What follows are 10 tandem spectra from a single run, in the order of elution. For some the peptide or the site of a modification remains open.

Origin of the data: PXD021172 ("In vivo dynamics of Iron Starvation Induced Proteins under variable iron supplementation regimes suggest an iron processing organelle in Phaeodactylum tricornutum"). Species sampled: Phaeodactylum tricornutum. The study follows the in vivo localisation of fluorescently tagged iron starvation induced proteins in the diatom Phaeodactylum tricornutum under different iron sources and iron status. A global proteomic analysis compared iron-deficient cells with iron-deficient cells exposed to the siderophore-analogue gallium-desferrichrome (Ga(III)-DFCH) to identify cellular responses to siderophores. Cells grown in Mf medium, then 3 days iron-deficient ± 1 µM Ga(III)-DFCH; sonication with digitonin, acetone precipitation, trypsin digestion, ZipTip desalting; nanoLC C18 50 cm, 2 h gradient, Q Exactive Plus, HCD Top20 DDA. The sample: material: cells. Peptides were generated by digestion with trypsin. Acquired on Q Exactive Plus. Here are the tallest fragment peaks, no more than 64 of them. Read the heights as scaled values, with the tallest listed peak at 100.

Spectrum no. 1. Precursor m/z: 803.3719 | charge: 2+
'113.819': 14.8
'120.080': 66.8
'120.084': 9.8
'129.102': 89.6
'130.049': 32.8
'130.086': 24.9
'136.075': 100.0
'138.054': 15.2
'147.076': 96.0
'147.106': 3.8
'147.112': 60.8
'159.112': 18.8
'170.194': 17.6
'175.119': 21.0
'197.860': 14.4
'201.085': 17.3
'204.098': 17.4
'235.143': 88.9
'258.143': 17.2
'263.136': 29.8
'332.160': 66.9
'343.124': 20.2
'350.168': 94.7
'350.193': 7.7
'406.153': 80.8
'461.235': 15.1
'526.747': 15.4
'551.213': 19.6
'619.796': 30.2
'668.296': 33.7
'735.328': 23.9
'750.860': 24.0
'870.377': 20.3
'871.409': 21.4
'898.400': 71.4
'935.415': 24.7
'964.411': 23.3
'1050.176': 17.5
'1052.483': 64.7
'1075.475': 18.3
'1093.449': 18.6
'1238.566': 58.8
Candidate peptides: no confident match

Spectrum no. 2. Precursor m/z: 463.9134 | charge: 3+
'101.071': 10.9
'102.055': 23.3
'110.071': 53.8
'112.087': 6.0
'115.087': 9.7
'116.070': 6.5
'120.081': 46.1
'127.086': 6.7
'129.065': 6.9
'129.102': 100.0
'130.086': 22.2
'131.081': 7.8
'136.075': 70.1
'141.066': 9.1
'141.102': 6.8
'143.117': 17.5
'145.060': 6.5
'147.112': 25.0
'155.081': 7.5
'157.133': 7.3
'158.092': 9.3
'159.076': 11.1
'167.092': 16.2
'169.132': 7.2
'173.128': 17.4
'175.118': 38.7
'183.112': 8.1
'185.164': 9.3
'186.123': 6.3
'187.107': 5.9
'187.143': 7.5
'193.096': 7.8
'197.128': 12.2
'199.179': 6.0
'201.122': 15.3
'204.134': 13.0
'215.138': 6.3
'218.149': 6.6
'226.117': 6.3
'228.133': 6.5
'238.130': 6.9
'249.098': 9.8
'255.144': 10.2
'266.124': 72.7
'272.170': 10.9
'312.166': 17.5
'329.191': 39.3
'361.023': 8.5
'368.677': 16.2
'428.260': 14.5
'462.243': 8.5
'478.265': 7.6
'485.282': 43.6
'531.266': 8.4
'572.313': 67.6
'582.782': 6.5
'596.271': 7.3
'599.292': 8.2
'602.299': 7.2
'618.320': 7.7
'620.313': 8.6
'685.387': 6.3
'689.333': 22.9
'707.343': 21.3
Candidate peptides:
#1 KTDDKLQEDLGK	toss-up, 45%
Ion assignments: [(147.112, "y1"), (204.134, "y2"), (689.333, "y6"), (129.102, "y1-H2O"), (130.086, "y1-NH3"), (186.123, "y2-H2O"), (187.107, "y2-NH3"), (101.071, "immonium Q"), (102.055, "immonium E")]

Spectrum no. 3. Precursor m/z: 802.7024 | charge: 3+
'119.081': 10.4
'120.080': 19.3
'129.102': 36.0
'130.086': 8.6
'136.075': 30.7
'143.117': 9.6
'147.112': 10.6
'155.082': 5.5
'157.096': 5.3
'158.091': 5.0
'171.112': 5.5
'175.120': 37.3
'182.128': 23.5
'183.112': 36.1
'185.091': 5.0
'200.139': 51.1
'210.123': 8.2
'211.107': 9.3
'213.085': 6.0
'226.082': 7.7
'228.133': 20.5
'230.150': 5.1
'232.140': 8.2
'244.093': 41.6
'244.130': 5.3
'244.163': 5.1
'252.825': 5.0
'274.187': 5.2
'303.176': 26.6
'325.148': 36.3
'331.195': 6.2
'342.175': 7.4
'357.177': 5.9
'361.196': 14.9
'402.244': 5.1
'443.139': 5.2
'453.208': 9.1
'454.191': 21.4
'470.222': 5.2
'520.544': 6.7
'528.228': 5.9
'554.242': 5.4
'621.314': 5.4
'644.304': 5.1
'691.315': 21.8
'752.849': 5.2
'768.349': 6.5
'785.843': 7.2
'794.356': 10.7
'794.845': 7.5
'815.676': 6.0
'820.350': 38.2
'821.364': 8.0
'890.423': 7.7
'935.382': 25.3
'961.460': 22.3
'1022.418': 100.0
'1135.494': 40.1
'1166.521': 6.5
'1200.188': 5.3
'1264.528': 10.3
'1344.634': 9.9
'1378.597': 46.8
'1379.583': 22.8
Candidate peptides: not identified

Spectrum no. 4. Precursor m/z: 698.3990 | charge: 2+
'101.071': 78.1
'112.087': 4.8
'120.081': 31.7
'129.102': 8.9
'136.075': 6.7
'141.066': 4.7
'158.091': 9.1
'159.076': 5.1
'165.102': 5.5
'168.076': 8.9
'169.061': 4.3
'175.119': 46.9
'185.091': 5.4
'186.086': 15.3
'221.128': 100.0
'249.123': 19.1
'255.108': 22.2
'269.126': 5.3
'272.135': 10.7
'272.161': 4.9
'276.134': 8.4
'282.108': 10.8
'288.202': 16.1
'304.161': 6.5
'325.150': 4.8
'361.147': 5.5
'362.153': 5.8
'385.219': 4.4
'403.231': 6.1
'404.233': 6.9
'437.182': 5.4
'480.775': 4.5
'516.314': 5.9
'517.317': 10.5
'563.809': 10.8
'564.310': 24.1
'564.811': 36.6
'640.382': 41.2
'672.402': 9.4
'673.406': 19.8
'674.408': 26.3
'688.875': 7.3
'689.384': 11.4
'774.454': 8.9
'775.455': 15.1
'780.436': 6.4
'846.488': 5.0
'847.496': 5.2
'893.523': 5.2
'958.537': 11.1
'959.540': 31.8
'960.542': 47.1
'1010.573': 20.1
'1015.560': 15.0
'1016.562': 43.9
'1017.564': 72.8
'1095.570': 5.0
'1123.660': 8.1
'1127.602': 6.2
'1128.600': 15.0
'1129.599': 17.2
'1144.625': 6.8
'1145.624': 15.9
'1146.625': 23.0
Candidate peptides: no peptide assigned

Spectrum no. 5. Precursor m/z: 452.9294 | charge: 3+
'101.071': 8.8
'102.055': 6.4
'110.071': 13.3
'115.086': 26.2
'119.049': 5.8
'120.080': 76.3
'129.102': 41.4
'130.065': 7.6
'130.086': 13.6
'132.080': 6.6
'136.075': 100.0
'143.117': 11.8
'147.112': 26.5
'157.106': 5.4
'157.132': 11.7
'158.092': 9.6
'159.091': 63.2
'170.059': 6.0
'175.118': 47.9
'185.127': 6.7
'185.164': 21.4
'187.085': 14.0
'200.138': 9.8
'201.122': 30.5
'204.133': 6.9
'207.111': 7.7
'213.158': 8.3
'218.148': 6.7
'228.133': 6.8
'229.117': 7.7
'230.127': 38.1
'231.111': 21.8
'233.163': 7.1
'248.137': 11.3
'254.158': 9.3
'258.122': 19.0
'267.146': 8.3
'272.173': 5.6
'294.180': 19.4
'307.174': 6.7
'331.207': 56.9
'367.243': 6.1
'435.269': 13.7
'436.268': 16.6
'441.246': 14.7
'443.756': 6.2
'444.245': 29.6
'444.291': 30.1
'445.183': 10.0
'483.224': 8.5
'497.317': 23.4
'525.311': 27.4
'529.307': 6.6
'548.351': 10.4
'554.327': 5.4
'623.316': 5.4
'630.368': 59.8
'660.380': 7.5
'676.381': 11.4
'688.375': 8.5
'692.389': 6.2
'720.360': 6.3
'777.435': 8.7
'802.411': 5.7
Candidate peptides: unassigned

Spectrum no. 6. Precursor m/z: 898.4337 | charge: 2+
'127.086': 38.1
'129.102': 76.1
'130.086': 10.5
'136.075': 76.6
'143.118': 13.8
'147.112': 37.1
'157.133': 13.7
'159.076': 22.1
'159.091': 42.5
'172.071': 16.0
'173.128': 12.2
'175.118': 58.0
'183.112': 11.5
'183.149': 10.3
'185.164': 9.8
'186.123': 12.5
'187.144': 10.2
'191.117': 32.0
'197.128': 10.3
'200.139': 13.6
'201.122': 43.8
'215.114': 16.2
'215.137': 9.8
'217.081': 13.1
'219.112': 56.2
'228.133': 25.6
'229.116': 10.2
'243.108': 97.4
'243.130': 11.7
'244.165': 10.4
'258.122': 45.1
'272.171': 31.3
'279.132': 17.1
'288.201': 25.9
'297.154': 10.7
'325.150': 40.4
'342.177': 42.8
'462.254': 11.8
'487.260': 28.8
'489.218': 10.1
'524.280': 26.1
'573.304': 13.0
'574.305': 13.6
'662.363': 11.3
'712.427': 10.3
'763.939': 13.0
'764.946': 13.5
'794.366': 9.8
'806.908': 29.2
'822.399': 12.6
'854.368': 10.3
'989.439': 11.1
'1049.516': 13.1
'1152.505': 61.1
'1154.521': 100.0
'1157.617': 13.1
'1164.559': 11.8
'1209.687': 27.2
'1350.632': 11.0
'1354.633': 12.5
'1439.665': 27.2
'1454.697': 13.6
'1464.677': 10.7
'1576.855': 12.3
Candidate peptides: none found

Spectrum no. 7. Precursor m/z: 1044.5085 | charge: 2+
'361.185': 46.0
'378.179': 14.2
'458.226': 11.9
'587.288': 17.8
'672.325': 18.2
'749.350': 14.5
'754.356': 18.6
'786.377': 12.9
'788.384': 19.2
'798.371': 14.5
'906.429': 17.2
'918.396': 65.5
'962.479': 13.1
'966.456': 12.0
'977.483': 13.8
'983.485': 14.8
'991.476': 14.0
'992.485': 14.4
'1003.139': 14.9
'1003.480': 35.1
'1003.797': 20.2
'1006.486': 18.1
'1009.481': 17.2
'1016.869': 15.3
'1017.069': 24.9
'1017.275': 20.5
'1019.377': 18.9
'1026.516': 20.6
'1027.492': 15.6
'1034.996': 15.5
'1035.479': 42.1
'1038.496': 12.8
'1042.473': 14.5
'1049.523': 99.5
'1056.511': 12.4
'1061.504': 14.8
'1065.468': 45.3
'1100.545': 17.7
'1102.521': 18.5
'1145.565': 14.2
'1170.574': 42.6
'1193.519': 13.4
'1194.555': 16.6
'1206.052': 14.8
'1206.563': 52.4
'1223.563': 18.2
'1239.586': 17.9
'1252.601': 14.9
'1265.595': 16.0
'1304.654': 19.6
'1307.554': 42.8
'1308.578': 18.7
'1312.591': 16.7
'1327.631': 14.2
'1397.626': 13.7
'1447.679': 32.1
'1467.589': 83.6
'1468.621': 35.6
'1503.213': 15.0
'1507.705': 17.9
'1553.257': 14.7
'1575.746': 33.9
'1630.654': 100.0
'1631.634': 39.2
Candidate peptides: unassigned

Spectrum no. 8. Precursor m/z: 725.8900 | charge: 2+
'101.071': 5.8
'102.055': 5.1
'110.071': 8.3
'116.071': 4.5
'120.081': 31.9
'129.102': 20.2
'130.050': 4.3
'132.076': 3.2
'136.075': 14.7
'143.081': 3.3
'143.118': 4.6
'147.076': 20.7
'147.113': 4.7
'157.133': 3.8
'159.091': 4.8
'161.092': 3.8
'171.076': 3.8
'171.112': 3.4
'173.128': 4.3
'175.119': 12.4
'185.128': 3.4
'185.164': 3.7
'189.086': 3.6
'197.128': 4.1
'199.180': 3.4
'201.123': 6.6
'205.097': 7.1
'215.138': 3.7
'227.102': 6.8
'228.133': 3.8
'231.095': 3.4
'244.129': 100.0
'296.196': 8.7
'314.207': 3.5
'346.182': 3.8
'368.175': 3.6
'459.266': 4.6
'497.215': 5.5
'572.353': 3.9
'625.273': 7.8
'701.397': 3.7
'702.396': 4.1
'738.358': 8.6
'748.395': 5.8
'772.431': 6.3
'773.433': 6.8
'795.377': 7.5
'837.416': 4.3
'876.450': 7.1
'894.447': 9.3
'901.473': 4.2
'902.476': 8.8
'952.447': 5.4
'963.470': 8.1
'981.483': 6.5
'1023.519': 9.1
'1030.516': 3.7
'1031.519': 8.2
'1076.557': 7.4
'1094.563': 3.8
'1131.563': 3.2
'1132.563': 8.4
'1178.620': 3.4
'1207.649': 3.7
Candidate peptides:
#1 DKILAFAGPSFER	toss-up, 40%
Ion assignments: [(175.119, "y1"), (981.483, "y9"), (1094.563, "y10"), (1207.649, "y11"), (244.129, "b2"), (963.470, "y9-H2O"), (1076.557, "y10-H2O"), (227.102, "b2-NH3"), (102.055, "immonium E"), (120.081, "immonium F")]
Likely interfering peptide: FGLTEEAEIINGR (2+), giving b2 205.097, y3 346.182, y4 459.266, y5 572.353, y6 701.397, y7 772.431, y8 901.473, y9 1030.516, y10 1131.563

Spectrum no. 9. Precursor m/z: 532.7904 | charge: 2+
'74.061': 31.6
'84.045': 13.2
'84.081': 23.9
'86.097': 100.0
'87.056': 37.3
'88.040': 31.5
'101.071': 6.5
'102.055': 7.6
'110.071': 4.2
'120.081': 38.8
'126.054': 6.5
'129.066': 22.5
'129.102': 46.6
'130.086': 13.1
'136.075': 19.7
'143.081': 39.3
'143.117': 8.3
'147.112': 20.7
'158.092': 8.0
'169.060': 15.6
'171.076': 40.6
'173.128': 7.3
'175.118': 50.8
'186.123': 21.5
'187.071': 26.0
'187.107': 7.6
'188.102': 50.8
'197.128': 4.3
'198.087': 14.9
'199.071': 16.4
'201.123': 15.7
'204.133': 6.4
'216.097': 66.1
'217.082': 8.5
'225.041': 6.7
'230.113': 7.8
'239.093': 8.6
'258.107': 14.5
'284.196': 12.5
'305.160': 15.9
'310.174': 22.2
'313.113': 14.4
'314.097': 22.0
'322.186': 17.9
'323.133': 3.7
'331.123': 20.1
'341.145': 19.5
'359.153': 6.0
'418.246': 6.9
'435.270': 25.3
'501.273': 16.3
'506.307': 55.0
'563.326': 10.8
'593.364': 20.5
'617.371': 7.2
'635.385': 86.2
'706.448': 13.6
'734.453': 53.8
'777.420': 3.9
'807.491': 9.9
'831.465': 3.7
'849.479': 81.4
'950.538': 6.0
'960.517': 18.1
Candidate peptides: unassigned

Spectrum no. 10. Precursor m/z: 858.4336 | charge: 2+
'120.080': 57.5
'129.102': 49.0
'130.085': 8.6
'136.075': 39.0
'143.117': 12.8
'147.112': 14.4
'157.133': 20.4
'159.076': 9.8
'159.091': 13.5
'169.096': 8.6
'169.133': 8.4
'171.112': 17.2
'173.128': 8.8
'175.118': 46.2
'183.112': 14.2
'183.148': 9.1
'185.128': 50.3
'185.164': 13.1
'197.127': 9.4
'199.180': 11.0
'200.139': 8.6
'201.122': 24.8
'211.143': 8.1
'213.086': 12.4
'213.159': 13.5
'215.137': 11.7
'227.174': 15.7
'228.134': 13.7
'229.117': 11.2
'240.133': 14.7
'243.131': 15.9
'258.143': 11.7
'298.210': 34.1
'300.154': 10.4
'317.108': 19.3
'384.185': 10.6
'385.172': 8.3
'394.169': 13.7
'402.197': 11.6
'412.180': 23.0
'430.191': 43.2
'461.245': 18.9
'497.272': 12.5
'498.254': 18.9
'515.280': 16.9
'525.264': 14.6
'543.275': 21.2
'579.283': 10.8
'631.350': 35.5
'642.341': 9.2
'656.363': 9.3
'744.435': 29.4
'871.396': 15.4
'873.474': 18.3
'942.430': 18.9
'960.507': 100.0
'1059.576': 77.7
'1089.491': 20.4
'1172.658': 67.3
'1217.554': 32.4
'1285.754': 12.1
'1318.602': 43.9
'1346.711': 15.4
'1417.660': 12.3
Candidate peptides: unknown